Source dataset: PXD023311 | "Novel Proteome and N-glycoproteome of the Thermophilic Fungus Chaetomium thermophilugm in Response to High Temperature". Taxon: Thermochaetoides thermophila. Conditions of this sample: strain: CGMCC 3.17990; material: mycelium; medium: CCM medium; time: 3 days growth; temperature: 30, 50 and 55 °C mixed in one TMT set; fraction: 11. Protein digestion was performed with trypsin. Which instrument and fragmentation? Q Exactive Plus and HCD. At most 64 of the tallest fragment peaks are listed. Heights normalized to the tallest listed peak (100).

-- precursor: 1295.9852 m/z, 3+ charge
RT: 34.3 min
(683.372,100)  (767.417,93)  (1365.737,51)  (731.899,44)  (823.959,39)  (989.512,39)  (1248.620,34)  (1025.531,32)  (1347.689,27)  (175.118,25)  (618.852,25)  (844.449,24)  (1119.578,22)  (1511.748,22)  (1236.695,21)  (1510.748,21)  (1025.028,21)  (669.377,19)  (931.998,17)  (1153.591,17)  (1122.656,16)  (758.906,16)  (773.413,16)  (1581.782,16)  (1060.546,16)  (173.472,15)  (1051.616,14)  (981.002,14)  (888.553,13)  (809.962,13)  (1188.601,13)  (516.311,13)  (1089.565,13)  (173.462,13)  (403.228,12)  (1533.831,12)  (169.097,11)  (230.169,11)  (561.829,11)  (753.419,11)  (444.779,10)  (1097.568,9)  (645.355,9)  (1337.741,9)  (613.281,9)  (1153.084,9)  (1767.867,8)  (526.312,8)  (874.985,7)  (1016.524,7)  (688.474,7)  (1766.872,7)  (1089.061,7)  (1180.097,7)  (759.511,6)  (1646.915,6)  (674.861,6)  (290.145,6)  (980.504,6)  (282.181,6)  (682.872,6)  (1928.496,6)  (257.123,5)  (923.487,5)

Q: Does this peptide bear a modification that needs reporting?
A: Yes: a TMT 6/10/11-plex tag on the N-terminus and a TMT 6/10/11-plex tag on K2.

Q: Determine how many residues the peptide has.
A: The peptide is 31 residues long.

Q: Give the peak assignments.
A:
175.118	y1
290.145	y2
403.228	y3
516.311	y4
645.355	y5
773.413	y6
844.449	y7
1119.578	y9
1248.620	y10
1347.689	y11
1510.748	y12
1581.782	y13
1766.872	y15
688.474	b2
759.511	b3
888.553	b4
444.779	b4 2+
1051.616	b5
526.312	b5 2+
1122.656	b6
561.829	b6 2+
1236.695	b7
618.852	b7 2+
1365.737	b8
683.372	b8 2+
731.899	b9 2+
1533.831	b10
767.417	b10 2+
1646.915	b11
823.959	b11 2+
931.998	b13 2+
989.512	b14 2+
1025.028	b15 2+
1060.546	b16 2+
1089.061	b17 2+
1153.084	b18 2+
1188.601	b19 2+
674.861	b8-NH3 2+
758.906	b10-NH3 2+
923.487	b13-NH3 2+
980.504	b14-H2O 2+
981.002	b14-NH3 2+
1180.097	b19-NH3 2+
1337.741	a8
169.097	PA internal
257.123	AGQ internal
282.181	PAI internal
613.281	PAITDD internal
230.169	intact tag
1025.531	b15 2+ isotope
1089.565	b17 2+ isotope
1153.591	b18 2+ isotope
1511.748	y12 isotope
1767.867	y15 isotope

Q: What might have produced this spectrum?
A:
1. [TMT6plex]-TK[TMT6plex]AEYANEPAITDDAAGQAYVEQFAQEILDR (confidence 0.99)

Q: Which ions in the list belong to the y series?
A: y1, y2, y3, y4, y5, y6, y7, y9, y10, y11, y12, y13 and y15.

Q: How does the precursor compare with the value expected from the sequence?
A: Since the calculated m/z is 1295.9898, the error works out to -3.5 ppm.

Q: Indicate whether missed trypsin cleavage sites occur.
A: It contains 1, located after K2.

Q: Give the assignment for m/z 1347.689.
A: The identity of the m/z 1347.689 peak is y11: the last 11 residues (VEQFAQEILDR), charge 1+.